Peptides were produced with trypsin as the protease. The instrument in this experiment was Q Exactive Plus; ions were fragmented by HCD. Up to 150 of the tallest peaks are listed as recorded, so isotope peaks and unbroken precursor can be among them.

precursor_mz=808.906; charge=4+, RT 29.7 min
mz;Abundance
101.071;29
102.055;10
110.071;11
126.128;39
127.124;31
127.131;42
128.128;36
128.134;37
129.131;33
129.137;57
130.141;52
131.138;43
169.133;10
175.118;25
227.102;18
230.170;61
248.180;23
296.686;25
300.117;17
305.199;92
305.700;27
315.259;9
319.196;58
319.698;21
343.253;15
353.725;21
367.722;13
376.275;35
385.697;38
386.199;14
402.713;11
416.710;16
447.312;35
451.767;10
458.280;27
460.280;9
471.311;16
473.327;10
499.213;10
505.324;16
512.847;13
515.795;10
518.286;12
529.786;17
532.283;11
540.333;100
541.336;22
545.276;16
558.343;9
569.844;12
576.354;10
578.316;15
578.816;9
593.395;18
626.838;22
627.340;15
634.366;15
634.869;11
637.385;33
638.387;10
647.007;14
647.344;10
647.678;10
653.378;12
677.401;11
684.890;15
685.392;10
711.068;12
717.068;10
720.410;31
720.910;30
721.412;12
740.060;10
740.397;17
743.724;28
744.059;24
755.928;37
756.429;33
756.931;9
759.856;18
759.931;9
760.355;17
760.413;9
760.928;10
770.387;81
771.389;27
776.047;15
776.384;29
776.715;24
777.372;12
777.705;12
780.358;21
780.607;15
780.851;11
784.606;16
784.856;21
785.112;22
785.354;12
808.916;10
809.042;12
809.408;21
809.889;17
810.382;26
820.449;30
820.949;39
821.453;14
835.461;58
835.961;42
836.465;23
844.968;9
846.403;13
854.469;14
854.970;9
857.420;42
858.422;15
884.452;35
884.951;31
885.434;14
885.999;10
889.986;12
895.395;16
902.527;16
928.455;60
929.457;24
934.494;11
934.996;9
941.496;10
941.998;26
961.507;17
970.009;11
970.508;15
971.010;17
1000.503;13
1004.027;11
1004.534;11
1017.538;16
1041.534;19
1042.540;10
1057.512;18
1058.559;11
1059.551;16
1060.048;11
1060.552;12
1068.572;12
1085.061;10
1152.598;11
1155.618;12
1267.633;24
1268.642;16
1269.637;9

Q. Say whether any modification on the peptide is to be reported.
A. Yes. Present: a TMT 6/10/11-plex tag on the N-terminus, phosphorylation on S3, a TMT 6/10/11-plex tag on K12 and phosphorylation on T13.

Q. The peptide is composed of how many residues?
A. Length: 24 residues.

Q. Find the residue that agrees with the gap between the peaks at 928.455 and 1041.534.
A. The residue matching the gap of 113.079 is leucine or isoleucine (L/I), residue mass 113.084.

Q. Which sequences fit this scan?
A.
  (tmt)-IQS(ph)PPPAQNNAK(tmt)T(ph)PEIASPQNQQR	99%

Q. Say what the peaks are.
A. 175.12 -> y_1, 545.28 -> y_4, 770.39 -> y_6, 385.70 -> y_6^2, 857.42 -> y_7, 928.46 -> y_8, 1041.53 -> y_9, 1267.63 -> y_11, 343.25 -> b_1, 471.31 -> b_2, 1000.50 -> b_7, 854.47 -> y_13-H3PO4^2, 889.99 -> y_14-H3PO4^2, 1004.03 -> y_16-H3PO4^2, 540.33 -> b_3-H3PO4, 637.39 -> b_4-H3PO4, 902.53 -> b_7-H3PO4, 884.45 -> b_12-NH3^2, 934.49 -> b_13-H3PO4^2, 315.26 -> a_1, 101.07 -> immonium Q, 102.06 -> immonium E, 230.17 -> cleaved tag, 126.13 -> tag reporter, 127.12 -> tag reporter, 127.13 -> tag reporter, 128.13 -> tag reporter, 128.13 -> tag reporter, 129.13 -> tag reporter, 129.14 -> tag reporter, 130.14 -> tag reporter, 131.14 -> tag reporter, 386.20 -> y_6^2 iso1, 541.34 -> b_3-H3PO4 iso1, 638.39 -> b_4-H3PO4 iso1, 771.39 -> y_6 iso1, 854.97 -> y_13-H3PO4^2 iso1, 858.42 -> y_7 iso1, 884.95 -> b_12-NH3^2 iso1, 929.46 -> y_8 iso1, 935.00 -> b_13-H3PO4^2 iso1, 1004.53 -> y_16-H3PO4^2 iso1, 1042.54 -> y_9 iso1, 1268.64 -> y_11 iso1, 1269.64 -> y_11 iso2

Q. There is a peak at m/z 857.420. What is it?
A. m/z 857.420 represents y_7, namely the last 7 residues (SPQNQQR), charge 1+.